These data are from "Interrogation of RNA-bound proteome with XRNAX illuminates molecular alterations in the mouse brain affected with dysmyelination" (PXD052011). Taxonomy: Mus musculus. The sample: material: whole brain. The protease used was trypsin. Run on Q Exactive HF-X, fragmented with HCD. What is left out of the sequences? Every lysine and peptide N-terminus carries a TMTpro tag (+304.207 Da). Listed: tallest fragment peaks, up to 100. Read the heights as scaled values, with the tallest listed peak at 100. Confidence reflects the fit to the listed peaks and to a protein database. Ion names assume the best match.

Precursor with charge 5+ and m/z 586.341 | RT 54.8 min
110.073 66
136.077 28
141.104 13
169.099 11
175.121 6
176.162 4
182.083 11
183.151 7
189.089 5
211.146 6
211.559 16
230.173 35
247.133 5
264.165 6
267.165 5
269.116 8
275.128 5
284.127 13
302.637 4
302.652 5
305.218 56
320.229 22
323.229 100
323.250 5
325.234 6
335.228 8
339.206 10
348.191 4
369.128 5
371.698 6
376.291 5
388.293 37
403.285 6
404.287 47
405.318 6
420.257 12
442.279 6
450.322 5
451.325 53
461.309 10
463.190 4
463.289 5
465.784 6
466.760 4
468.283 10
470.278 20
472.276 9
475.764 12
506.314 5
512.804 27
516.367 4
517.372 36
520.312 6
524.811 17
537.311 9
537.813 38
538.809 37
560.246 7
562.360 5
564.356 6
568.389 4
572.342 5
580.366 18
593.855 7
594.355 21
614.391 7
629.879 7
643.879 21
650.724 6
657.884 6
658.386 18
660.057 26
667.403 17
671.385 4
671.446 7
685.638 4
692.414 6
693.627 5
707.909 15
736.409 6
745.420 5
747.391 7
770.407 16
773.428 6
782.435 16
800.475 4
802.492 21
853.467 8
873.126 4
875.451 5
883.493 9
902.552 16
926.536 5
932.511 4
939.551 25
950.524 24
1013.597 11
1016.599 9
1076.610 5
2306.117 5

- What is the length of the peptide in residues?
  Its length is 18 residues.

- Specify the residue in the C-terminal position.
  Lysine (K)

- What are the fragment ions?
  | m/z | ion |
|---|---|
| 110.073 | imm. H |
| 305.218 | intact tag |
| 451.325 | y1 |
| 404.287 | b1 |
| 538.809 | b7++ |
| 517.372 | b2 |
| 660.057 | b12+++ |
| 939.551 | b6 |
| 950.524 | y6 |
| 643.879 | b9++ |
| 802.492 | b5 |
| 470.278 | b6++ |
| 580.366 | y2 |
| 667.403 | y3 |
| 782.435 | y4 |
| 902.552 | internal PIQMK |
| 707.909 | b10++ |
| 284.127 | internal PAD |
| 475.764 | y6++ |
| 339.206 | internal PIQ |
| 472.276 | b10+++ |
| 853.467 | y5 |
| 560.246 | internal PGMHH |
| 671.446 | b4 |
| 692.414 | b13+++ |
| 773.428 | b11++ |
| 562.360 | y2-H2O |
| 376.291 | a1 |
| 1076.610 | b7 |
| 926.536 | y11++ |
| 932.511 | y6-H2O |
| 466.760 | y6-H2O++ |
| 463.190 | internal GMHH |

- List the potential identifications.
  VLPGMHHPIQMKPADSEK
Probability: 99%

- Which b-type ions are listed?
  b1, b2, b4, b5, b6, b7, b9, b10, b11, b12 and b13.

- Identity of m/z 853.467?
  That's y5 at m/z 853.467, in other words the last 5 residues (ADSEK), charge 1+.